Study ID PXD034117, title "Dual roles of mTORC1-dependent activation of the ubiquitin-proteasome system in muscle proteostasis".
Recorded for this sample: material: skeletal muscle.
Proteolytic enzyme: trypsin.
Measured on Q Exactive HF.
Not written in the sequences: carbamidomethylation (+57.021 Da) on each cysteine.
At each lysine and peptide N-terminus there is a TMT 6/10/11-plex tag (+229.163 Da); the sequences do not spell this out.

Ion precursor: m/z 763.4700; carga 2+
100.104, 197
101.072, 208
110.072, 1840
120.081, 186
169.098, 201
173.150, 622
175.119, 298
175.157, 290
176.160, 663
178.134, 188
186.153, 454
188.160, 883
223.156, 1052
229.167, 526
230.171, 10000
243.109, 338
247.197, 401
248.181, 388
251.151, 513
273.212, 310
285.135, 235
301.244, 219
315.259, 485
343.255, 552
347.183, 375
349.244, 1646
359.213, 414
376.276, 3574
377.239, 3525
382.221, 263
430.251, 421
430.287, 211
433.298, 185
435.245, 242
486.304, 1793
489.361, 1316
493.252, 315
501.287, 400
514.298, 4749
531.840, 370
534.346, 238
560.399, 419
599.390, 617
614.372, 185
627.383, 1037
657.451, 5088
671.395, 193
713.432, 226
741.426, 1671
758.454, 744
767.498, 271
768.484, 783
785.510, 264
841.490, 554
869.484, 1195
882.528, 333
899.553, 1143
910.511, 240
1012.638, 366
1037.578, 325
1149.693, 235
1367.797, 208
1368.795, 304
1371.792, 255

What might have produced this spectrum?
FHINQPALK (prob. 99%)

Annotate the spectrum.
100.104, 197 ?
101.072, 208 imm. Q
110.072, 1840 imm. H
120.081, 186 imm. F
169.098, 201 int. PA
173.150, 622 ?
175.119, 298 ?
175.157, 290 ?
176.160, 663 ?
178.134, 188 ?
186.153, 454 ?
188.160, 883 ?
223.156, 1052 int. HI-CO
229.167, 526 ?
230.171, 10000 cleaved tag
243.109, 338 int. NQ
247.197, 401 ?
248.181, 388 ?
251.151, 513 int. HI
273.212, 310 ?
285.135, 235 ?
301.244, 219 ?
315.259, 485 ?
343.255, 552 ?
347.183, 375 ?
349.244, 1646 a1
359.213, 414 ?
376.276, 3574 y1
377.239, 3525 b1
382.221, 263 ?
430.251, 421 ?
430.287, 211 ?
433.298, 185 ?
435.245, 242 b5^2+
486.304, 1793 a2
489.361, 1316 y2
493.252, 315 int. HINQ
501.287, 400 ?
514.298, 4749 b2
531.840, 370 ?
534.346, 238 ?
560.399, 419 y3
599.390, 617 a3
614.372, 185 ?
627.383, 1037 b3
657.451, 5088 y4
671.395, 193 ?
713.432, 226 a4
741.426, 1671 b4
758.454, 744 ?
767.498, 271 ?
768.484, 783 y5-NH3
785.510, 264 y5
841.490, 554 a5
869.484, 1195 b5
882.528, 333 y6-NH3
899.553, 1143 y6
910.511, 240 ?
1012.638, 366 y7
1037.578, 325 b7
1149.693, 235 y8
1367.797, 208 ?
1368.795, 304 ?
1371.792, 255 ?

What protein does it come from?
Outer mitochondrial transmembrane helix translocase (Atad1, Q9D5T0), residues 255 to 263.

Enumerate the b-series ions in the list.
b1, b2, b3, b4, b5 and b7.

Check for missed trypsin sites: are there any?
Missed cleavages: none.